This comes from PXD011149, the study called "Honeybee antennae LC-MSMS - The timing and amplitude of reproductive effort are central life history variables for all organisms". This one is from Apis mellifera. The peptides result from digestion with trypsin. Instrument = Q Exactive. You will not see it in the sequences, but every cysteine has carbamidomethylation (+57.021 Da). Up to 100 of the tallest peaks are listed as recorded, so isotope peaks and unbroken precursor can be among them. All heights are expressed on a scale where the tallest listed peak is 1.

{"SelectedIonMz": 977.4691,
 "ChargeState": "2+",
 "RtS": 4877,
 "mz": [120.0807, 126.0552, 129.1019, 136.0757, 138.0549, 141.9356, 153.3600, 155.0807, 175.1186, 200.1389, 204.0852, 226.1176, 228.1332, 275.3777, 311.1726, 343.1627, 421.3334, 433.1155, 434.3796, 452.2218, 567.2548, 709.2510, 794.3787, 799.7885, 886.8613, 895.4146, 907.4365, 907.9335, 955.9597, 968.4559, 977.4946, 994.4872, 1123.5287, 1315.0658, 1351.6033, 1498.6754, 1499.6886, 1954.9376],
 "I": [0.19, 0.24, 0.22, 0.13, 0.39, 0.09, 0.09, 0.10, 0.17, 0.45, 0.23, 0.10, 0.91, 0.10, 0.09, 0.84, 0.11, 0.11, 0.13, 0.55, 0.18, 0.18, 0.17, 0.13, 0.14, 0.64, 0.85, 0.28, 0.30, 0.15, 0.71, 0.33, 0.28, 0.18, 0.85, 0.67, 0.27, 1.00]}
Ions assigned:
ion	m/z
y1 +R	175.1186
y3 +NY	452.2218
y4 +D	567.2548
y6 +NL	794.3787
y7 +T	895.4146
y8 +V	994.4872
y9 +E	1123.5287
y11 +NN	1351.6033
y12 +F	1498.6754
b2 +NL	228.1332
b3 +D	343.1627
a2	200.1389
p-18(2+)	968.4559
F immonium	120.0807
Y immonium	136.0757
y12 13C	1499.6886
First choice: NLDLFNNEVTNLDNYR
Conf.: 99%
Alternative assignments: none in contention
Modified residues: none | Monoisotopic mass: 1952.9228 Da | Matched intensity: 54% | Cleavages seen: 11 of 15 | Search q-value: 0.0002 | Protein: Acidic leucine-rich nuclear phosphoprotein 32 family member A isoform X1 (413280, A0A7M7IGS2) | Measured neutral mass: 1952.924 Da | Order taken from the database: N1-L2, N11-L12, N14-Y15